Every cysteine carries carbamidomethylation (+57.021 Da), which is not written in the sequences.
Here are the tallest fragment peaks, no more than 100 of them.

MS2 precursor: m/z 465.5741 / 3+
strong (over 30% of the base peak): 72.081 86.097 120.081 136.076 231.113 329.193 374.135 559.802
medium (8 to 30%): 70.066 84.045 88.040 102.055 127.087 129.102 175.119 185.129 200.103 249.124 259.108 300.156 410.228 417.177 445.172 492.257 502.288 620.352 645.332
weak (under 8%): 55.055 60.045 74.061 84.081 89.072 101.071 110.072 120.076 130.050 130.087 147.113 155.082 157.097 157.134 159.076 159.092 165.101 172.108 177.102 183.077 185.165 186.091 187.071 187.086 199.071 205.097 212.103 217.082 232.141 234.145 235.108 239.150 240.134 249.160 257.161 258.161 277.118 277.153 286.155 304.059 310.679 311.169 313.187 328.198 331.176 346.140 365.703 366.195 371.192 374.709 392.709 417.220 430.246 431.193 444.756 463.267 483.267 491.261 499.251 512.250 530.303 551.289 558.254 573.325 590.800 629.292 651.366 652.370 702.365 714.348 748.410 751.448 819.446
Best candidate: EFDALAQKYPGR
Est. probability: 99%
Modified residues: none
Elemental formula: C63H95N17O19
Monoisotopic mass: 1393.6990 Da
Mass error: +1.0 ppm
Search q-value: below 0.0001
Source protein: cytochrome-b5 reductase (CNAG_05462, J9VWT4)
Species: Cryptococcus neoformans
Observed mass: 1393.700 Da
Residues whose order the peaks leave open: E1-F2, A4-L5
Matched peaks:
m/z 175.119: y1
m/z 232.141: y2
m/z 329.193: y3
m/z 165.101: y3 2+
m/z 492.257: y4
m/z 620.352: y5
m/z 310.679: y5 2+
m/z 748.410: y6
m/z 374.709: y6 2+
m/z 819.446: y7
m/z 410.228: y7 2+
m/z 502.288: y9 2+
m/z 559.802: y10 2+
m/z 277.118: b2
m/z 366.195: y6-NH3 2+
m/z 551.289: y10-NH3 2+
m/z 259.108: b2-H2O
m/z 374.135: b3-H2O
m/z 445.172: b4-H2O
m/z 558.254: b5-H2O
m/z 629.292: b6-H2O
m/z 102.055: a1
m/z 249.124: a2
m/z 127.087: int. PG-CO
m/z 155.082: int. PG
m/z 157.134: int. AL-CO
m/z 159.076: int. DA-CO
m/z 172.108: int. AQ-CO
m/z 185.129: int. AL
m/z 187.071: int. DA
m/z 200.103: int. AQ
m/z 257.161: int. QK
m/z 300.156: int. DAL
m/z 313.187: int. LAQ
m/z 328.198: int. AQK
m/z 371.192: int. DALA
m/z 491.261: int. AQKY
m/z 70.066: P immonium
m/z 84.045: E-H2O immonium
m/z 84.081: K-NH3 immonium
m/z 86.097: L/I immonium
m/z 88.040: D immonium
m/z 101.071: Q immonium
m/z 120.081: F immonium
m/z 136.076: Y immonium

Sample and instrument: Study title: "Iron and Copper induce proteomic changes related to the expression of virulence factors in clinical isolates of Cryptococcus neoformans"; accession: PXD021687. In terms of species, the sample is from Cryptococcus neoformans VNI. Experimental condition: strain: clinical isolate 2807 (VNI); material: cytoplasmic protein extract of yeast cells; medium: minimal medium. Proteins were cut into peptides with trypsin. The peptides were measured on Q Exactive HF.